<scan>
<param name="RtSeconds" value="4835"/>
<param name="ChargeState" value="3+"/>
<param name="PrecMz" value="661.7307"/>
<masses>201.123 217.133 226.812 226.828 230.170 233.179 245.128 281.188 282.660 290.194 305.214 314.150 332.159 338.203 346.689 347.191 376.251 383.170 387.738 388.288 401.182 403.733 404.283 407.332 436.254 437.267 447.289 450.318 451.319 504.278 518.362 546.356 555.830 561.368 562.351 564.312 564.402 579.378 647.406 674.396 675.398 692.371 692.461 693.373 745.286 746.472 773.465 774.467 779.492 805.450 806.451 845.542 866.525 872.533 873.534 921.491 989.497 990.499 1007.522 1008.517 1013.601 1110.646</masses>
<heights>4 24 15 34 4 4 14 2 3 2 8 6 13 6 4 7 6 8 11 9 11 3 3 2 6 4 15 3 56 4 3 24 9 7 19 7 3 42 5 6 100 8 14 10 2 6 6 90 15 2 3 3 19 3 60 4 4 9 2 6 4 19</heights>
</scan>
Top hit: (+304.21)-AAVEVVPFSSLQK(+304.21) (0.99)
Modified residues: a TMTpro tag on the N-terminus and a TMTpro tag on K13
Chemical formula: C79[13C]14H153N17[15N]4O25
Monoisotopic mass: 1982.1698 Da
Intensity explained: 73%
Bond coverage: 12 of 12
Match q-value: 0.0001
Species: Bdellovibrio bacteriovorus
Explained peaks: int SL at 201.123 | int PF-28 at 217.133 | int PF at 245.128 | y2^2+ at 290.194 | cleaved tag at 305.214 | int PFS-18 at 314.150 | int PFS at 332.159 | b1 at 376.251 | b2 at 447.289 | y1 at 451.319 | a3 at 518.362 | b3 at 546.356 | y7^2+ at 555.830 | y2-18 at 561.368 | y2-17 at 562.351 | y2 at 579.378 | a4 at 647.406 | b4 at 675.398 | y3 at 692.461 | a5 at 746.472 | b5 at 774.467 | y4 at 779.492 | a6 at 845.542 | y5 at 866.525 | b6 at 873.534 | y6 at 1013.601 | y7 at 1110.646

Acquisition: Organism: Bdellovibrio bacteriovorus HD100. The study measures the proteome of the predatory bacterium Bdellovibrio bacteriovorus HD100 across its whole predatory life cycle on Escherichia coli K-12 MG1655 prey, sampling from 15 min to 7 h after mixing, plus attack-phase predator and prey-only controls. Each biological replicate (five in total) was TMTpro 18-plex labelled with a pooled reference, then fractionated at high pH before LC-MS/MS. Sample details: strain: HD100 and K-12 MG1655; material: cell pellet; genotype: wild type; medium: Ca/HEPES buffer. Protein cleavage by trypsin. The peptides were measured on Orbitrap Fusion Lumos.